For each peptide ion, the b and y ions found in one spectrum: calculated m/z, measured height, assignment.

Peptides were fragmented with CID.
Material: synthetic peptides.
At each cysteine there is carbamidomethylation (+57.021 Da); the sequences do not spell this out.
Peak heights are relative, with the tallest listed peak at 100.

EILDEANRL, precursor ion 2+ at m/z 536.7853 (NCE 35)
[243.134,25] [b2]
[288.203,23] [y2]
[301.666,2] [y5 2+]
[356.218,12] [b3]
[359.180,3] [y6 2+]
[402.246,56] [y3]
[415.722,66] [y7 2+]
[471.245,91] [b4]
[472.264,8] [y8 2+]
[473.283,92] [y4]
[600.288,12] [b5]
[602.326,52] [y5]
[671.325,7] [b6]
[717.353,100] [y6]
[785.368,4] [b7]
[830.437,61] [y7]
[941.469,7] [b8]

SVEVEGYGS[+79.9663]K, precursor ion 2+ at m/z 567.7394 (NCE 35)
[187.108,39] [b2]
[296.112,2] [y5 2+]
[314.111,9] [y2]
[316.150,35] [b3]
[360.634,3] [y6 2+]
[371.133,18] [y3]
[410.168,6] [y7 2+]
[415.219,31] [b4]
[474.689,31] [y8 2+]
[524.223,15] [y9 2+]
[534.196,65] [y4]
[544.261,51] [b5]
[591.217,61] [y5]
[601.283,6] [b6]
[720.260,40] [y6]
[764.346,15] [b7]
[819.328,57] [y7]
[821.368,5] [b8]
[948.371,100] [y8]
[988.366,6] [b9]
[1047.439,1] [y9]

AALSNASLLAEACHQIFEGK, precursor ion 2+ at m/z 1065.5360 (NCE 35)
[333.177,3] [y3]
[343.198,1] [b4]
[457.241,2] [b5]
[480.245,24] [y4]
[528.278,5] [b6]
[593.329,11] [y5]
[609.782,2] [y10 2+]
[615.310,2] [b7]
[645.301,2] [y11 2+]
[701.843,2] [y12 2+]
[705.346,1] [b14 2+]
[721.388,12] [y6]
[728.394,9] [b8]
[758.385,2] [y13 2+]
[769.375,1] [b15 2+]
[801.901,6] [y14 2+]
[825.917,4] [b16 2+]
[837.419,7] [y15 2+]
[841.478,13] [b9]
[858.447,18] [y7]
[894.441,14] [y16 2+]
[899.451,3] [b17 2+]
[912.515,8] [b10]
[937.957,22] [y17 2+]
[963.973,4] [b18 2+]
[992.483,3] [b19 2+]
[994.499,18] [y18 2+]
[1018.477,29] [y8]
[1030.017,2] [y19 2+]
[1041.557,8] [b11]
[1089.515,52] [y9]
[1112.595,4] [b12]
[1218.557,53] [y10]
[1272.625,7] [b13]
[1289.594,100] [y11]
[1402.678,65] [y12]
[1409.684,12] [b14]
[1515.762,24] [y13]
[1537.743,15] [b15]
[1602.794,25] [y14]
[1650.827,36] [b16]
[1673.832,6] [y15]
[1787.875,2] [y16]
[1797.895,12] [b17]
[1874.906,1] [y17]
[1926.938,14] [b18]
[1983.959,2] [b19]

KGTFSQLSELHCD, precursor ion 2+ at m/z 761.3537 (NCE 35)
[287.171,2] [b3]
[294.075,33] [y2]
[325.169,1] [b6 2+]
[431.134,45] [y3]
[434.240,5] [b4]
[437.192,4] [y7 2+]
[521.272,5] [b5]
[544.218,32] [y4]
[544.737,10] [y9 2+]
[546.290,1] [b10 2+]
[614.820,65] [b11 2+]
[618.272,2] [y10 2+]
[649.330,13] [b6]
[668.796,2] [y11 2+]
[673.261,14] [y5]
[694.835,96] [b12 2+]
[697.306,9] [y12 2+]
[849.446,11] [b8]
[873.377,18] [y7]
[978.489,48] [b9]
[1001.436,10] [y8]
[1088.468,13] [y9]
[1091.573,100] [b10]
[1228.632,53] [b11]
[1235.536,4] [y10]
[1336.584,4] [y11]
[1393.605,19] [y12]

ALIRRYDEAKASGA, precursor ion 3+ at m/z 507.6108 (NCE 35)
[185.128,1] [b2]
[234.108,3] [y3]
[305.146,5] [y4]
[387.243,2] [b6 2+]
[433.241,6] [y5]
[444.756,100] [b7 2+]
[454.314,22] [b4]
[456.209,2] [y9 2+]
[544.796,12] [b9 2+]
[608.844,23] [b10 2+]
[633.320,24] [y7]
[644.362,19] [b11 2+]
[687.878,7] [b12 2+]
[716.389,7] [b13 2+]
[725.394,4] [y13 2+]
[748.347,1] [y8]
[888.505,3] [b7]

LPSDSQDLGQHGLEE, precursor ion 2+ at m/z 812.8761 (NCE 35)
[277.103,4] [y2]
[298.176,2] [b3]
[390.187,4] [y3]
[413.203,10] [b4]
[441.719,4] [y8 2+]
[447.209,4] [y4]
[499.233,6] [y9 2+]
[500.235,6] [b5]
[584.267,27] [y5]
[589.775,12] [b11 2+]
[606.778,6] [y11 2+]
[618.286,22] [b12 2+]
[628.294,18] [b6]
[664.292,12] [y12 2+]
[674.828,41] [b13 2+]
[707.808,8] [y13 2+]
[712.326,29] [y6]
[739.350,100] [b14 2+]
[743.321,35] [b7]
[756.334,100] [y14 2+]
[769.348,51] [y7]
[856.405,14] [b8]
[882.432,37] [y8]
[913.426,2] [b9]
[997.458,24] [y9]
[1041.485,18] [b10]
[1125.517,6] [y10]
[1178.544,16] [b11]
[1212.549,20] [y11]
[1235.565,8] [b12]
[1327.576,8] [y12]
[1348.649,22] [b13]
[1414.608,16] [y13]

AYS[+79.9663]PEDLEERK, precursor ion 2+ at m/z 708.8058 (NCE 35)
[235.108,8] [b2]
[303.214,9] [y2]
[402.106,20] [b3]
[432.257,21] [y3]
[459.730,3] [y7 2+]
[499.159,26] [b4]
[508.256,100] [y8 2+]
[561.299,8] [y4]
[591.756,22] [y9 2+]
[628.201,8] [b5]
[635.753,2] [b10 2+]
[673.287,4] [y10 2+]
[674.383,32] [y5]
[743.228,15] [b6]
[789.410,20] [y6]
[918.453,2] [y7]
[985.355,4] [b8]
[1015.505,89] [y8]
[1114.398,4] [b9]
[1182.504,2] [y9]
[1270.499,3] [b10]

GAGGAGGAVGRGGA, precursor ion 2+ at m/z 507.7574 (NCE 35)
[186.087,3] [b3]
[204.098,4] [y3]
[243.109,7] [b4]
[314.146,33] [b5]
[351.188,2] [y9 2+]
[360.199,12] [y4]
[371.167,13] [b6]
[386.707,4] [y10 2+]
[406.212,10] [b11 2+]
[415.217,18] [y11 2+]
[417.220,100] [y5]
[428.189,19] [b7]
[434.723,15] [b12 2+]
[443.728,40] [y12 2+]
[463.234,72] [b13 2+]
[479.247,5] [y13 2+]
[499.226,40] [b8]
[516.289,46] [y6]
[587.326,20] [y7]
[598.294,31] [b9]
[644.347,44] [y8]
[655.316,5] [b10]
[701.369,89] [y9]
[772.406,15] [y10]
[811.417,15] [b11]
[829.427,13] [y11]
[868.438,2] [b12]
[886.449,5] [y12]

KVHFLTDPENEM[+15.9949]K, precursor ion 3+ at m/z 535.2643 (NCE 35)
[294.148,6] [y2]
[313.195,12] [b5 2+]
[363.719,11] [b6 2+]
[365.230,8] [b3]
[382.168,90] [y6 2+]
[421.232,100] [b7 2+]
[423.191,2] [y3]
[439.682,8] [y7 2+]
[469.758,7] [b8 2+]
[490.205,5] [y8 2+]
[512.298,6] [b4]
[546.747,2] [y9 2+]
[591.301,2] [b10 2+]
[620.282,6] [y10 2+]
[625.382,9] [b5]
[655.822,10] [b11 2+]
[666.276,6] [y5]
[688.811,5] [y11 2+]
[726.430,7] [b6]
[729.340,6] [b12 2+]
[738.345,3] [y12 2+]
[763.329,60] [y6]
[841.457,30] [b7]
[878.356,7] [y7]
[979.404,8] [y8]

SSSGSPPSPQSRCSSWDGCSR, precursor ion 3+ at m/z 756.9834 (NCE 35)
[406.157,4] [b5]
[479.203,5] [y4]
[557.706,1] [y9 2+]
[594.230,5] [y5]
[635.756,2] [y10 2+]
[679.272,2] [y11 2+]
[687.294,4] [b8]
[701.804,1] [b14 2+]
[745.320,12] [b15 2+]
[780.309,2] [y6]
[791.828,11] [y13 2+]
[835.344,3] [y14 2+]
[838.360,3] [b16 2+]
[867.341,2] [y7]
[883.870,14] [y15 2+]
[895.874,2] [b17 2+]
[924.384,2] [b18 2+]
[932.397,100] [y16 2+]
[975.913,8] [y17 2+]
[1004.400,8] [b19 2+]
[1047.939,7] [y19 2+]

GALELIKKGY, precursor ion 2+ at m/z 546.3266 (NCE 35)
[182.081,5] [y1]
[239.103,19] [y2]
[242.150,25] [b3]
[304.692,2] [y5 2+]
[361.234,11] [y6 2+]
[363.231,2] [b7 2+]
[367.198,53] [y3]
[371.193,31] [b4]
[425.755,27] [y7 2+]
[427.279,8] [b8 2+]
[455.790,45] [b9 2+]
[482.297,100] [y8 2+]
[484.277,44] [b5]
[495.293,78] [y4]
[517.816,26] [y9 2+]
[597.361,30] [b6]
[608.377,84] [y5]
[721.461,100] [y6]
[725.456,9] [b7]
[850.503,54] [y7]
[853.551,44] [b8]
[910.572,8] [b9]
[963.587,7] [y8]

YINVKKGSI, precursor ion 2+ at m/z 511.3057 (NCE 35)
[219.134,2] [y2]
[277.155,20] [b2]
[316.211,2] [y6 2+]
[373.232,52] [y7 2+]
[391.198,18] [b3]
[402.242,1] [b7 2+]
[404.250,13] [y4]
[429.774,25] [y8 2+]
[445.758,10] [b8 2+]
[490.266,6] [b4]
[532.345,30] [y5]
[631.414,18] [y6]
[745.457,100] [y7]
[746.456,31] [b6]
[803.477,2] [b7]
[858.541,1] [y8]
[890.509,2] [b8]